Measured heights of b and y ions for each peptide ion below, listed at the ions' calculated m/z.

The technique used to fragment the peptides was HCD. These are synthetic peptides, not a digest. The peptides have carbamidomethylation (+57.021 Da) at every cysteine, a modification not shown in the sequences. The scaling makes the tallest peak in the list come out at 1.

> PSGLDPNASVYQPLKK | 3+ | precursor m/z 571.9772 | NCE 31
147.1128, 0.178 y1
185.0921, 0.225 b2
242.1135, 0.087 b3
243.1759, 0.033 y4 2+
275.2078, 0.149 y2
355.1976, 0.109 b4
388.2918, 0.021 y3
388.7369, 0.169 y6 2+
438.2711, 0.099 y7 2+
470.2245, 1.000 b5
481.7871, 0.183 y8 2+
485.3446, 0.877 y4
517.3057, 0.115 y9 2+
567.2773, 0.128 b6
574.3271, 0.032 y10 2+
613.4032, 0.129 y5
622.8535, 0.809 y11 2+
680.3670, 0.163 y12 2+
681.3203, 0.508 b7
736.9090, 0.026 y13 2+
752.3574, 0.200 b8
765.4197, 0.276 y14 2+
776.4665, 0.957 y6
808.9358, 0.460 y15 2+
839.3893, 0.201 b9
875.5349, 0.389 y7
938.4578, 0.109 b10
962.5670, 0.467 y8
1033.6040, 0.167 y9
1101.5211, 0.032 b11
1147.6470, 0.046 y10
1229.5797, 0.030 b12
1244.6997, 0.074 y11

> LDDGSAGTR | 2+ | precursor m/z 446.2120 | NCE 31
175.1190, 0.155 y1
229.1183, 0.293 b2
333.1881, 0.108 y3
404.2252, 0.161 y4
491.2572, 0.126 y5
548.2787, 0.525 y6
663.3057, 1.000 y7
778.3326, 0.834 y8

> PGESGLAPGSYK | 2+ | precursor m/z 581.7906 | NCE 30
147.1128, 0.511 y1
155.0815, 0.423 b2
284.1241, 0.597 b3
310.1761, 0.100 y2
371.1561, 0.181 b4
397.2082, 0.068 y3
440.2322, 0.061 y9 2+
454.2296, 0.059 y4
541.2617, 0.176 b6
551.2824, 1.000 y5
612.2988, 0.193 b7
622.3195, 0.477 y6
735.4036, 0.131 y7
792.4250, 0.303 y8
879.4570, 0.472 y9
1008.4996, 0.204 y10
1065.5211, 0.500 y11

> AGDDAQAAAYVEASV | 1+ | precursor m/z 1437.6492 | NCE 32
244.0928, 0.355 b3
359.1198, 0.579 b4
430.1569, 0.925 b5
558.2155, 0.878 b6
629.2526, 0.896 b7
700.2897, 1.000 b8
771.3268, 0.984 b9
934.3901, 0.377 b10

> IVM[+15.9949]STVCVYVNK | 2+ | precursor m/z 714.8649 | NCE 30
147.1128, 0.310 y1
213.1598, 0.511 b2
261.1557, 0.452 y2
360.1952, 0.360 b3
360.2242, 0.148 y3
447.2272, 0.065 b4
523.2875, 0.480 y4
608.7887, 0.257 y10 2+
622.3559, 0.089 y5
658.3229, 0.061 y11 2+
782.3865, 0.634 y6
881.4550, 0.452 y7
982.5026, 0.390 y8
1069.5347, 1.000 y9
1216.5701, 0.649 y10

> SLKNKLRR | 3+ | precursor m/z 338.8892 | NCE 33
175.1190, 0.556 y1
201.1234, 0.031 b2
286.7032, 0.053 y4 2+
343.7246, 0.373 y5 2+
407.7721, 1.000 y6 2+
444.3041, 0.026 y3
464.3141, 0.137 y7 2+
572.3991, 0.028 y4
686.4420, 0.052 y5

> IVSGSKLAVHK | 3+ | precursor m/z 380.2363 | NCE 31
147.1128, 0.275 y1
213.1598, 0.167 b2
284.1717, 0.228 y2
348.2318, 0.041 y6 2+
383.2401, 0.076 y3
391.7478, 0.071 y7 2+
420.2585, 0.149 y8 2+
454.2773, 0.153 y4
463.7745, 1.000 y9 2+
513.3087, 0.372 y10 2+
567.3613, 0.198 y5
572.3402, 0.023 b6
695.4563, 0.046 y6
782.4883, 0.041 y7
839.5098, 0.059 y8
926.5418, 0.055 y9

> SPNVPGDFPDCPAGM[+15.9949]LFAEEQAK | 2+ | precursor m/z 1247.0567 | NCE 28
147.1128, 0.015 y1
185.0921, 0.080 b2
218.1499, 0.034 y2
299.1350, 0.306 b3
346.2085, 0.046 y3
398.2034, 0.437 b4
475.2511, 0.095 y4
495.2562, 0.016 b5
604.2937, 0.070 y5
667.3046, 0.066 b7
675.3308, 0.100 y6
814.3730, 0.168 b8
822.3992, 0.065 y7
840.3738, 0.095 y15 2+
913.9080, 0.065 y16 2+
935.4833, 0.043 y8
1048.4586, 1.000 y19 2+
1097.9928, 0.149 y20 2+
1139.5402, 0.073 y10
1186.4834, 0.045 b11
1210.5773, 0.018 y11
1307.6300, 0.168 y12
1467.6606, 0.123 y13
1679.7404, 0.202 y15
1826.8088, 0.039 y16

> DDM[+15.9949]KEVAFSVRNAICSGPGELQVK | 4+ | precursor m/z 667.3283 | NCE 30
147.1128, 0.471 y1
244.1656, 0.112 y4 2+
246.1812, 0.130 y2
378.0966, 0.064 b3
385.7240, 0.788 y7 2+
403.1735, 0.171 b7 2+
414.2347, 0.137 y8 2+
457.7507, 0.081 y9 2+
487.3239, 0.130 y4
493.9014, 0.142 b13 3+
537.7661, 0.078 y10 2+
616.3665, 0.092 y5
647.8085, 0.074 b11 2+
673.3879, 0.406 y6
704.8299, 0.180 b12 2+
740.3484, 0.958 b13 2+
764.8987, 0.110 y14 2+
770.4407, 1.000 y7
796.8905, 0.755 b14 2+
827.4622, 0.337 y8
914.4942, 0.388 y9
931.4831, 0.100 y17 2+
948.9326, 0.111 b17 2+
1074.5248, 0.091 y10

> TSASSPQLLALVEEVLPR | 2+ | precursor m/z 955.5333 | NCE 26
260.1241, 0.039 b3
272.1717, 0.539 y2
347.1561, 0.060 b4
385.2558, 0.307 y3
434.1881, 0.121 b5
613.3668, 0.138 y5
659.2995, 0.052 b7
738.9429, 0.770 y13 2+
742.4094, 0.370 y6
772.3835, 0.121 b8
841.4778, 0.397 y7
885.4677, 0.172 b9
954.5618, 0.412 y8
956.5048, 1.000 b10
1025.5990, 0.754 y9
1069.5887, 0.045 b11
1138.6830, 0.425 y10
1168.6572, 0.062 b12
1251.7671, 0.157 y11
1476.8784, 0.529 y13

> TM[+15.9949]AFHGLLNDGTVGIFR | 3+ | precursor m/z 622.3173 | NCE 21
175.1190, 0.026 y1
249.0903, 0.103 b2
296.1843, 0.126 y5 2+
302.6310, 0.006 b5 2+
320.1275, 0.026 b3
322.1874, 0.113 y2
331.1418, 0.017 b6 2+
346.7081, 0.040 y6 2+
375.2189, 0.013 y7 2+
387.6838, 0.102 b7 2+
432.7323, 0.016 y8 2+
435.2714, 0.080 y3
444.2258, 0.193 b8 2+
467.1959, 0.008 b4
489.7538, 0.101 y9 2+
492.2929, 1.000 y4
501.2473, 0.183 b9 2+
546.2958, 0.066 y10 2+
558.7607, 0.437 b10 2+
587.2715, 0.200 b11 2+
591.3613, 0.631 y5
604.2548, 0.031 b5
631.3486, 0.019 y12 2+
637.7953, 0.372 b12 2+
661.2762, 0.014 b6
687.3295, 0.087 b13 2+
692.4090, 0.181 y6
699.8781, 0.018 y13 2+
715.8403, 0.060 b14 2+
749.4304, 0.304 y7
772.3823, 0.013 b15 2+
773.4122, 0.030 y14 2+
774.3604, 0.147 b7
808.9308, 0.198 y15 2+
845.9165, 0.009 b16 2+
864.4574, 0.175 y8
882.4485, 0.018 y16 2+
887.4444, 0.187 b8
978.5003, 0.130 y9
1001.4873, 0.060 b9
1091.5844, 0.027 y10
1116.5143, 0.023 b10
1173.5358, 0.037 b11
1274.5834, 0.038 b12

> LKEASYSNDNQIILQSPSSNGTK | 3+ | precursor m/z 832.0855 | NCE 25
242.1863, 0.147 b2
453.2198, 0.171 y9 2+
509.7618, 0.162 y10 2+
529.2980, 0.137 b5
625.7860, 0.406 b11 2+
682.3281, 0.552 b12 2+
690.3417, 0.862 y7
738.8701, 0.272 b13 2+
777.3737, 1.000 y8
795.4121, 0.247 b14 2+
905.4323, 0.734 y9
1018.5164, 0.969 y10
1131.6005, 0.633 y11
1363.6488, 0.320 b12

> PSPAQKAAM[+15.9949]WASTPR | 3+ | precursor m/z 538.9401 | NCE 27
175.1190, 0.032 y1
185.0921, 0.254 b2
272.1717, 0.023 y2
353.1819, 0.008 b4
373.2194, 0.010 y3
432.7053, 0.008 y7 2+
460.2514, 0.104 y4
531.2885, 0.085 y5
542.7659, 0.008 b10 2+
567.7899, 0.027 y10 2+
631.8192, 0.069 y11 2+
667.3377, 0.102 y12 2+
715.8641, 1.000 y13 2+
717.3679, 0.092 y6
759.3801, 0.313 y14 2+
864.4033, 0.023 y7
935.4404, 0.033 y8
1006.4775, 0.035 y9
1134.5724, 0.011 y10